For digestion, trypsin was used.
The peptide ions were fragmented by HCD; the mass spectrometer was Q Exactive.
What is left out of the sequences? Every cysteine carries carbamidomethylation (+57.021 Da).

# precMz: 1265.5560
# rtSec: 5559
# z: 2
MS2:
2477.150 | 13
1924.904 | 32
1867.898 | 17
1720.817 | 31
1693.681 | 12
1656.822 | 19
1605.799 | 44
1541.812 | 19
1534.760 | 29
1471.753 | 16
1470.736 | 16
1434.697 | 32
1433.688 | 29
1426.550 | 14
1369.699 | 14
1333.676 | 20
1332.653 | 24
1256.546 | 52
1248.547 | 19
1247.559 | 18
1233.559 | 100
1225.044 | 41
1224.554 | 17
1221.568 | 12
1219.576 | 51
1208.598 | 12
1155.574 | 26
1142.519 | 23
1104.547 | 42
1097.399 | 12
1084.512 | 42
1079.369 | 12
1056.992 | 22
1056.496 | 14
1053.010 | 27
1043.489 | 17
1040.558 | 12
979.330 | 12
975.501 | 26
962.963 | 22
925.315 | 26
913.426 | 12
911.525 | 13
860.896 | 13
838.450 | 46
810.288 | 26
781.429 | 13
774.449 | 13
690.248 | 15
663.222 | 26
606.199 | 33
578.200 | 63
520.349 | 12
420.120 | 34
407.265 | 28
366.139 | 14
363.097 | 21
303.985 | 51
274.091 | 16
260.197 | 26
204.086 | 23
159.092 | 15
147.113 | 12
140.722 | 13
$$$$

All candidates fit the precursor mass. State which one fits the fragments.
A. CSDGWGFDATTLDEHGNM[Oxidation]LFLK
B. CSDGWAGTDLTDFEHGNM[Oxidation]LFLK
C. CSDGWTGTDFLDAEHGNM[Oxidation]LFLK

Option A. Per candidate, the matched b and y ions number 25 for A, 15 for B and 15 for C.

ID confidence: 0.99
Assignments: 147.113 = y1; 159.092 = immonium W; 260.197 = y2; 363.097 = b3; 407.265 = y3; 420.120 = b4; 520.349 = y4; 578.200 = a5; 606.199 = b5; 663.222 = b6; 774.449 = y7-CH4SO; 781.429 = y6; 810.288 = b7; 838.450 = y7; 925.315 = b8; 962.963 = y17++; 975.501 = y8; 1040.558 = y9-CH4SO; 1084.512 = y19++; 1097.399 = b10; 1104.547 = y9; 1155.574 = y10-CH4SO; 1219.576 = y10; 1233.559 = parent-CH4SO++; 1256.546 = parent-H2O++; 1332.653 = y11; 1426.550 = b13; 1534.760 = y13; 1605.799 = y14; 1656.822 = y15-CH4SO; 1720.817 = y15; 1867.898 = y16; 1924.904 = y17